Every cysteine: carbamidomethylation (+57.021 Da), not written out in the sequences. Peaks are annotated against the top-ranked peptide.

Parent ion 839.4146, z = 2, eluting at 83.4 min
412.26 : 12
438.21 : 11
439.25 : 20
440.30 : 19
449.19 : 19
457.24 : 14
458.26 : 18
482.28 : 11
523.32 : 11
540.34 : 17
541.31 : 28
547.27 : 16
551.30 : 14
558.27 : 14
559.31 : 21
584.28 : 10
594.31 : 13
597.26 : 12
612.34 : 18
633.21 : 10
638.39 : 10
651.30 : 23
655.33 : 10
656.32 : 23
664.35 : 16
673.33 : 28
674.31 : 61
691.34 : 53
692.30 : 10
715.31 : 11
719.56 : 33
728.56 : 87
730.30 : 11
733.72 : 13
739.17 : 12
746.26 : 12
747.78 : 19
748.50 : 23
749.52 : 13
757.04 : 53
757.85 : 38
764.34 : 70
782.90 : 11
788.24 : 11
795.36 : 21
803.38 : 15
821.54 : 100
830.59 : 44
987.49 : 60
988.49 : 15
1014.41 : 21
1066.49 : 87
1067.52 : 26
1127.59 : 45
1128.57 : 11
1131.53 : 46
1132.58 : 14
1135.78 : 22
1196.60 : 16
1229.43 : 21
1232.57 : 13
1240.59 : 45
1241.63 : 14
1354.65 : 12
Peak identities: y4 (438.21), b4 (449.19), y5 (551.30), y6 (664.35), b6-H2O (673.33), b6-NH3 (674.31), b6 (691.34), b6 isotope (692.30), b13(2+) (728.56), b14(2+) (757.04), b7 (788.24), precursor-H2O(2+) (830.59), y9 (987.49), y9 isotope (988.49), b9 (1014.41), b10 (1127.59), b10 isotope (1128.57), b11 (1240.59), b11 isotope (1241.63), b12 (1354.65)
Proposed sequence: HPVDNQPPEILNTGF
Confidence: 99%
Other contenders: none in contention
Molecular formula: C75H112N20O24
Calculated mass: 1676.8158 Da
Share of listed intensity explained: 39%
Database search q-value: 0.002
From protein: FRAS1-related extracellular matrix protein 2 (FREM2, Q5SZK8)
Location: 823-837
Species: Homo sapiens

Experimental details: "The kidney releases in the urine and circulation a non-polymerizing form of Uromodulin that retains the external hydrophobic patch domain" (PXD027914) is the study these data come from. Taxonomy: Homo sapiens. The sample: method: Orbitrap Fusion Lumos, chymotrypsin digest, CID. Cleavage enzyme: chymotrypsin. Acquired with CID fragmentation. Fragment masses are of low resolution, good to about 0.5 m/z.